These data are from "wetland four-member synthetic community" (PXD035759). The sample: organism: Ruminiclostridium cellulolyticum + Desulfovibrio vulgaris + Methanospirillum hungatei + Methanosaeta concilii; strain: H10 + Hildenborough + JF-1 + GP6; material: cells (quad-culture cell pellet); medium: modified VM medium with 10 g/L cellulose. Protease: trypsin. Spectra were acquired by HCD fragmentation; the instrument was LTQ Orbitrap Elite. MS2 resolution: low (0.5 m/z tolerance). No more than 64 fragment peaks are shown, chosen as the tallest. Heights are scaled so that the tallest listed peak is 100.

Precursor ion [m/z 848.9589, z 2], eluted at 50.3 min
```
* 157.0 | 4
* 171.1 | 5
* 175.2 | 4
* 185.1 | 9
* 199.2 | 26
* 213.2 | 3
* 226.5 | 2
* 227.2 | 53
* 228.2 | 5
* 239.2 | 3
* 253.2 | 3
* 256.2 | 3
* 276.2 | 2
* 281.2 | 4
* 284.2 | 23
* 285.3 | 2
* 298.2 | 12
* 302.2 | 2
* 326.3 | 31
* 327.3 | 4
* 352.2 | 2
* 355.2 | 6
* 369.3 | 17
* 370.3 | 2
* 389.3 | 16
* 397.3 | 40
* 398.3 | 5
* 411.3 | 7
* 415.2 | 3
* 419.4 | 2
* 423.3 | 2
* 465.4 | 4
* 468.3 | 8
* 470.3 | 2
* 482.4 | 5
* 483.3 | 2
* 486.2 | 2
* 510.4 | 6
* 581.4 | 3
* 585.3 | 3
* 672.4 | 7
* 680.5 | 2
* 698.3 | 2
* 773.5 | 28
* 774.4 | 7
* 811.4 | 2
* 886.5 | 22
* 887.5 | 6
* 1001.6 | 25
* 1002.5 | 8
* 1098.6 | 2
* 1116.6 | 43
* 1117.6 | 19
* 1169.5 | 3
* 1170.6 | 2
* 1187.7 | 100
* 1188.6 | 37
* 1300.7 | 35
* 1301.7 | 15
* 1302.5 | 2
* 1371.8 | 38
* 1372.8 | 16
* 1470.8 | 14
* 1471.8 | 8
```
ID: ILVAIADDITDAD[Dehydrated]LTR
P(correct): 75%
Next best: ILVAIADDITD[Dehydrated]ADLTR, probability 10%
The site of the modification is ambiguous.
Protein's organism: Ruminiclostridium cellulolyticum
Measured neutral mass: 1695.903 Da
Matched peaks, taking the likeliest candidate:
```
* 157.0 | 4 (?)
* 171.1 | 5 (?)
* 175.2 | 4 (y1)
* 185.1 | 9 (?)
* 199.2 | 26 (a2)
* 213.2 | 3 (?)
* 226.5 | 2 (?)
* 227.2 | 53 (b2)
* 228.2 | 5 (?)
* 239.2 | 3 (?)
* 253.2 | 3 (?)
* 256.2 | 3 (?)
* 276.2 | 2 (y2)
* 281.2 | 4 (?)
* 284.2 | 23 (?)
* 285.3 | 2 (?)
* 298.2 | 12 (a3)
* 302.2 | 2 (?)
* 326.3 | 31 (b3)
* 327.3 | 4 (?)
* 352.2 | 2 (?)
* 355.2 | 6 (?)
* 369.3 | 17 (a4)
* 370.3 | 2 (?)
* 389.3 | 16 (y3)
* 397.3 | 40 (b4)
* 398.3 | 5 (b4 isotope)
* 411.3 | 7 (?)
* 415.2 | 3 (?)
* 419.4 | 2 (?)
* 423.3 | 2 (?)
* 465.4 | 4 (?)
* 468.3 | 8 (y4-18)
* 470.3 | 2 (?)
* 482.4 | 5 (a5)
* 483.3 | 2 (?)
* 486.2 | 2 (y4)
* 510.4 | 6 (b5)
* 581.4 | 3 (b6)
* 585.3 | 3 (y11-18^2+)
* 672.4 | 7 (y6)
* 680.5 | 2 (?)
* 698.3 | 2 (?)
* 773.5 | 28 (y7)
* 774.4 | 7 (y7 isotope)
* 811.4 | 2 (b8)
* 886.5 | 22 (y8)
* 887.5 | 6 (y8 isotope)
* 1001.6 | 25 (y9)
* 1002.5 | 8 (y9 isotope)
* 1098.6 | 2 (y10-18)
* 1116.6 | 43 (y10)
* 1117.6 | 19 (y10 isotope)
* 1169.5 | 3 (y11-18)
* 1170.6 | 2 (?)
* 1187.7 | 100 (y11)
* 1188.6 | 37 (y11 isotope)
* 1300.7 | 35 (y12)
* 1301.7 | 15 (y12 isotope)
* 1302.5 | 2 (?)
* 1371.8 | 38 (y13)
* 1372.8 | 16 (y13 isotope)
* 1470.8 | 14 (y14)
* 1471.8 | 8 (y14 isotope)
```